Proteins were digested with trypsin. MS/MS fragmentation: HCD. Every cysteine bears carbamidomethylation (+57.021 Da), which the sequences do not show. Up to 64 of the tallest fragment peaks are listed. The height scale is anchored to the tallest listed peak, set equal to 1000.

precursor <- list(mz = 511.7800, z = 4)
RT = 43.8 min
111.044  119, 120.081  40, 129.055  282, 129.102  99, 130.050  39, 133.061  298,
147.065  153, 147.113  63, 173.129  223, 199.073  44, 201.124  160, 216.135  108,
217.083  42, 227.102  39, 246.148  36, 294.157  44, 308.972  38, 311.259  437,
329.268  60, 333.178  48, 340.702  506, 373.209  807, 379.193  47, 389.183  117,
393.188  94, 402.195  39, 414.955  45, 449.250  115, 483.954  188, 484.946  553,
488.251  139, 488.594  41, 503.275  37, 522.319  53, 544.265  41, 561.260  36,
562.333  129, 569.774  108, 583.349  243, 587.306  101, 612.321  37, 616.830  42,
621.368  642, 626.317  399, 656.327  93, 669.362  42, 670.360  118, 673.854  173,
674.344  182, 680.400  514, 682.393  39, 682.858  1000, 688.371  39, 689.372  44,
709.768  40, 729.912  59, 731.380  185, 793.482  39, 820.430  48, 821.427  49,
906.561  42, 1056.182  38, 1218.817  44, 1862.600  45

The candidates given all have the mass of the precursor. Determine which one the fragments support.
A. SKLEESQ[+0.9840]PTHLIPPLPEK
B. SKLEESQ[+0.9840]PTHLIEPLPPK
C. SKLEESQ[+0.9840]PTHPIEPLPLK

A = SKLEESQ[+0.9840]PTHLIPPLPEK. Series b and y, matched ions: 18 for A, 15 for B and 10 for C.

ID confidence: 0.99
Peak assignments:
y1-18: 129.102
y1: 147.113
int. ES-18: 199.073
b2: 216.135
int. ES: 217.083
int. Q[+0.9840]P: 227.102
b5^2+: 294.157
y6^2+: 340.702
y3: 373.209
b7-18^2+: 393.188
b7^2+: 402.195
int. PTHL: 449.250
y9^2+: 522.319
b10-17^2+: 561.260
int. PTHLI: 562.333
b10^2+: 569.774
y5: 583.349
b5: 587.306
y11^2+: 621.368
b11^2+: 626.317
b6-18: 656.327
b12-18^2+: 673.854
b6: 674.344
y6: 680.400
b12^2+: 682.858
b13^2+: 731.380
y7: 793.482
y8: 906.561